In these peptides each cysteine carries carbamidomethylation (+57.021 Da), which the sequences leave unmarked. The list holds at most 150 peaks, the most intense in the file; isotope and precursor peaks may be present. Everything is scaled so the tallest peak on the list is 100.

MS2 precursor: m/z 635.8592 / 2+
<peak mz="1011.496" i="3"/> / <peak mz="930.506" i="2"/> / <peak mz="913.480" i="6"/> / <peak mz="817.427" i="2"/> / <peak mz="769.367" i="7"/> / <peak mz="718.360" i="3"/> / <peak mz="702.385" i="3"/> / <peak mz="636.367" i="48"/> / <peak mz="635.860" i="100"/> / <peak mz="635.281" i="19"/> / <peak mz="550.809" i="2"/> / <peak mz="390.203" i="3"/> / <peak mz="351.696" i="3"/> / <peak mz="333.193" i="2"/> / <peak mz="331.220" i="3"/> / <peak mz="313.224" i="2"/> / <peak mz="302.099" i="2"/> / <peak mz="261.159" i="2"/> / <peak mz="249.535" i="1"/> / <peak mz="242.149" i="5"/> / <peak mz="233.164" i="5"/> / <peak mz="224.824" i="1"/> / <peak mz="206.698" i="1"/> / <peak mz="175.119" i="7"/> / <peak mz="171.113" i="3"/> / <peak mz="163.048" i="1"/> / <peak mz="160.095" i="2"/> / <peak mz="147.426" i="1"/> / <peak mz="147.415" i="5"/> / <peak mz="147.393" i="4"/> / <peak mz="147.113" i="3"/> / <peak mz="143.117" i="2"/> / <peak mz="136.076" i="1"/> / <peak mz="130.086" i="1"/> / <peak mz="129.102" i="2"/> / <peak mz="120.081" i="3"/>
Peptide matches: {"VAAVLDELERR": "confident, 99%"}
Mods: none | Chemical formula: C54H95N17O18 | Monoisotopic mass: 1269.7041 Da | Mass error: -0.2 ppm | Intensity explained: 71% | Precursor neutral mass: 1269.704 Da | Order not shown by the fragments: V1-A2, E7-E9
Fragment ions:
m/z 143.117: a2
m/z 171.113: b2
m/z 175.119: y1
m/z 242.149: b3
m/z 331.220: y2
m/z 351.696: y5 2+
m/z 550.809: y9 2+
m/z 635.860: precursor 2+
m/z 636.367: precursor 2+ isotope
m/z 702.385: y5
m/z 817.427: y6
m/z 913.480: y7-NH3
m/z 930.506: y7

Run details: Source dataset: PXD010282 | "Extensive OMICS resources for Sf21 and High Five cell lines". Organisms in this study: Spodoptera frugiperda and Trichoplusia ni. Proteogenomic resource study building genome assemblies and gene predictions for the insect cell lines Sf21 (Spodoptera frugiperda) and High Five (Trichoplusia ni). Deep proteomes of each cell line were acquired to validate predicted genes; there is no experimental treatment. Sample conditions: strain: High Five; material: cells; extract: tryptic peptides, high pH reversed-phase prefractionated; method: MaxQuant Andromeda peak list, HCD FTMS. The digestion used trypsin. Peaks come from MaxQuant's processed lists, in which most multiply charged fragments are given as 1+.